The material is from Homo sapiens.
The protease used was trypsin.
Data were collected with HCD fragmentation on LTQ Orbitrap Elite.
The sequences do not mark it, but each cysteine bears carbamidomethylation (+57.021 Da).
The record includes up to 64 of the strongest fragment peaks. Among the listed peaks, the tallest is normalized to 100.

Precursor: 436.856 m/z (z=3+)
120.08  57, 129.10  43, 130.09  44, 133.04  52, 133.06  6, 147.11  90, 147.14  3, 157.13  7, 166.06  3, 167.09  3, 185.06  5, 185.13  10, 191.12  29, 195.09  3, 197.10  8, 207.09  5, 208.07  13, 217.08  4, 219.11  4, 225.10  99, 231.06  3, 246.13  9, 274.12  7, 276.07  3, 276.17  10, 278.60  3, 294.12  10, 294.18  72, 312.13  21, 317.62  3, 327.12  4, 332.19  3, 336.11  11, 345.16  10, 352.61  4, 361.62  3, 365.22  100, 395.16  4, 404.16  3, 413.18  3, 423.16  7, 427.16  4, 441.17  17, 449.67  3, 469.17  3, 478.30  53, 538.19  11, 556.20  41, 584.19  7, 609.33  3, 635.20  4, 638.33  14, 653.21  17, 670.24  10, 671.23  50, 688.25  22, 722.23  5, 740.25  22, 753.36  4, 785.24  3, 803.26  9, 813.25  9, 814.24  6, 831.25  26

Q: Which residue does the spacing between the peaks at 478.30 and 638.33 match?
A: Gap: 160.03 | Match: cysteine (C) with carbamidomethylation | Residue mass: 160.03

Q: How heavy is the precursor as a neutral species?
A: It comes to 1307.546 Da, via (m/z − 1.00728) × 3.

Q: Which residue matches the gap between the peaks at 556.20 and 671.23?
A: The gap equals 115.03 and corresponds to aspartate (D), which has a residue mass of 115.03.

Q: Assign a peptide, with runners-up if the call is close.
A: SHSEDDCLAFK - near certain, 99%

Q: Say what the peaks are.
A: 120.08 is imm F, 129.10 is y1-H2O, 130.09 is y1-NH3, 133.04 is imm C(cam), 147.11 is y1, 157.13 is LA-CO internal, 185.13 is LA internal, 191.12 is AF-CO internal, 197.10 is a2, 207.09 is b2-H2O, 217.08 is SE internal, 219.11 is AF internal, 225.10 is b2, 231.06 is DD internal, 246.13 is CL-CO internal, 274.12 is CL internal, 276.07 is DC internal, 276.17 is y2-H2O, 278.60 is b5++, 294.12 is b3-H2O, 294.18 is y2, 312.13 is b3, 332.19 is LAF internal, 336.11 is b6++, 345.16 is CLA internal, 365.22 is y3, 413.18 is a4, 423.16 is b4-H2O, 441.17 is b4, 469.17 is HSED internal, 478.30 is y4, 538.19 is b5-H2O, 556.20 is b5, 638.33 is y5, 653.21 is b6-H2O, 671.23 is b6, 753.36 is y6, 803.26 is a7, 813.25 is b7-H2O, 831.25 is b7

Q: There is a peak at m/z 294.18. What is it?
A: m/z: 294.18 | Ion: y2 | Description: the last 2 residues (FK), charge 1+

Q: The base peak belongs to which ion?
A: The ion at m/z 365.22 is y3, corresponding to the last 3 residues (AFK), charge 1+.

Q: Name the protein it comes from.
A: Complement C3 (C3, P01024), residues 1452 to 1462.